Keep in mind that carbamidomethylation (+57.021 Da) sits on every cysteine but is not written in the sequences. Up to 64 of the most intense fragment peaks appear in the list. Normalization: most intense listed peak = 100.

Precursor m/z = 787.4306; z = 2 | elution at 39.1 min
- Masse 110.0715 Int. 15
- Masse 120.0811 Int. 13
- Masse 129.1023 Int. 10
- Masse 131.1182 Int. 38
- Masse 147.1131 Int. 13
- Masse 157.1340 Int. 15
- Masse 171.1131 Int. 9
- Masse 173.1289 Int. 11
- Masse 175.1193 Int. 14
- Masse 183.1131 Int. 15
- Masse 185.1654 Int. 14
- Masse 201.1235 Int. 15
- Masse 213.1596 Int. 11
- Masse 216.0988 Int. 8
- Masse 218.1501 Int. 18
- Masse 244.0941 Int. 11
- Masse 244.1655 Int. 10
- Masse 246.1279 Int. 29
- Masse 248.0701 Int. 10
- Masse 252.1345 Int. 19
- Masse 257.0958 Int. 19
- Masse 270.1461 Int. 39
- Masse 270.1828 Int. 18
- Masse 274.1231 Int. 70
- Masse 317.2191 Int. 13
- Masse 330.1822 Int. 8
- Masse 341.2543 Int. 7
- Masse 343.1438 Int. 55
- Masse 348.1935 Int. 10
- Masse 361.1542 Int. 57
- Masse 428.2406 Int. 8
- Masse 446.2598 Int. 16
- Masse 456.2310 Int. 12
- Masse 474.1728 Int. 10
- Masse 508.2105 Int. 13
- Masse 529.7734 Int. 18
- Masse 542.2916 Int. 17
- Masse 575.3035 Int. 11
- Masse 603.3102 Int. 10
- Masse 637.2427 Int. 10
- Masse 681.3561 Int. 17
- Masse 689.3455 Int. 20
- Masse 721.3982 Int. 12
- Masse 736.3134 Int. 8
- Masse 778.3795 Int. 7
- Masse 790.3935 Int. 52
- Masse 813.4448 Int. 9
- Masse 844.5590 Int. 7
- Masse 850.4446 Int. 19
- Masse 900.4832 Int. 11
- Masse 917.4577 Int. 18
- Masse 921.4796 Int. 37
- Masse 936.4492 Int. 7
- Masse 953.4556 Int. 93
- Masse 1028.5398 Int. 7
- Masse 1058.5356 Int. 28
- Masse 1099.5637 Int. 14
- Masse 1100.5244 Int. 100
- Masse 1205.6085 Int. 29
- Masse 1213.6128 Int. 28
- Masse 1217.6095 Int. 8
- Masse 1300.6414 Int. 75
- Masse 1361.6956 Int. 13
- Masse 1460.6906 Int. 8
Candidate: LVGVFHAEYGVLNR, very strong, 99%
Formula: C73H112N20O19 | Theoretical neutral mass: 1572.8413 Da | Explained intensity: 20% | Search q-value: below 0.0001 | Neutral mass: 1572.847 Da | Residues the ladder does not order: L1-V2, Y9-N13
Identified fragments:
110.0715	imm(H)
120.0811	imm(F)
175.1193	y1
185.1654	a2
213.1596	b2
270.1828	b3
529.7734	y9++
603.3102	y10++
681.3561	y12++
721.3982	y6
850.4446	y7
921.4796	y8
1058.5356	y9
1205.6085	y10
1361.6956	y12
Probable co-eluting peptide: LCSLFYTNEEVAK/2 at m/z 787.38, with y1 147.1131, y2 218.1501, b2 274.1231, y3 317.2191, b3 361.1542, y4 446.2598, y5 575.3035, y6 689.3455, y7 790.3935, y8 953.4556, y9 1100.5244, y10 1213.6128, y11 1300.6414

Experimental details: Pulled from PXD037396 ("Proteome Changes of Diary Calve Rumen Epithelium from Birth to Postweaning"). The analysed material came from Bos taurus. Sample details: strain: Holstein; material: rumen epithelium. Proteins were subjected to digestion with trypsin. The spectra come from Q Exactive HF, and fragmentation was by HCD.